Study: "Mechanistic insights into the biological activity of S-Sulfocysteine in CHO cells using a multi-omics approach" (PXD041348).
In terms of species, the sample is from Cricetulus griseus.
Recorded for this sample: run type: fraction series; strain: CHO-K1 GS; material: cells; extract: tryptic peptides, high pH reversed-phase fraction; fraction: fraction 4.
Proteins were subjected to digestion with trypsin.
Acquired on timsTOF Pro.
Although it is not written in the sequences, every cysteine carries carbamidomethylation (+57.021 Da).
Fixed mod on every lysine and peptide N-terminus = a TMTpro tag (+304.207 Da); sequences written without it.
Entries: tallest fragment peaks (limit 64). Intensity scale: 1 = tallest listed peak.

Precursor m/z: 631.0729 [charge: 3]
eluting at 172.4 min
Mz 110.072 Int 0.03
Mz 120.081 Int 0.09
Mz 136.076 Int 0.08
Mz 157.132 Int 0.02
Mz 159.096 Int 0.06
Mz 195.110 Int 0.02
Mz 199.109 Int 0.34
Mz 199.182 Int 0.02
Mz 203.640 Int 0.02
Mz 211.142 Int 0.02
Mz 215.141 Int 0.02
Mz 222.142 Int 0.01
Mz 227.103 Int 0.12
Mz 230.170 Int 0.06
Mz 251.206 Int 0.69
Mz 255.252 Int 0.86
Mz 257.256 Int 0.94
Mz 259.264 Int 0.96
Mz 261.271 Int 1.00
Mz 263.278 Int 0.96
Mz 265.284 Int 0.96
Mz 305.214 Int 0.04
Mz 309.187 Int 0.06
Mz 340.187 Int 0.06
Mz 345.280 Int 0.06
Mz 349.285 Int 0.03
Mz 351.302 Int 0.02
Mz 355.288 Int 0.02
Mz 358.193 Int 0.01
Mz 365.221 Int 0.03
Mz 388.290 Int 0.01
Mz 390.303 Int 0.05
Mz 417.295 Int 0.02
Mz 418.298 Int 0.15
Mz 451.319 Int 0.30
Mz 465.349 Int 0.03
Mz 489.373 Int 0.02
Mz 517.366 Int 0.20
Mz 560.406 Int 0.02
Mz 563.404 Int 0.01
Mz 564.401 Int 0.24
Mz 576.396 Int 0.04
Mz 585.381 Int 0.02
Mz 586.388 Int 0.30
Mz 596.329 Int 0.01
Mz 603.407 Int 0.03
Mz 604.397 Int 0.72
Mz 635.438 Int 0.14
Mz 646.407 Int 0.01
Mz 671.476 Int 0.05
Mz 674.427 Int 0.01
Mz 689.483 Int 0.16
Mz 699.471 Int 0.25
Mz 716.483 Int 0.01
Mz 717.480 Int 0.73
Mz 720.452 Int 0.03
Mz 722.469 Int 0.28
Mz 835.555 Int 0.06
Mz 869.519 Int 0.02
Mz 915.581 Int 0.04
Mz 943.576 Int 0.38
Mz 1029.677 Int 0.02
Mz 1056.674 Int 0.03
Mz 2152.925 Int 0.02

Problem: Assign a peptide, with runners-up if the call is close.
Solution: LVSIPELLSAIK (confidence 99%)

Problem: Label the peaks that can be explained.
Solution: intact tag 305.214; int. IPE 340.187; a1 390.303; b1 418.298; y1 451.319; a2 489.373; b2 517.366; y2 564.401; a3 576.396; b3-H2O 586.388; b3 604.397; y3 635.438; a4 689.483; b4-H2O 699.471; b4 717.480; y4 722.469; y5 835.555; a6 915.581; b6 943.576

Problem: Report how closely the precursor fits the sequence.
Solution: The expected m/z is 631.0756, making the error -4.3 ppm.

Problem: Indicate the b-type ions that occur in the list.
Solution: b1, b2, b3, b4 and b6.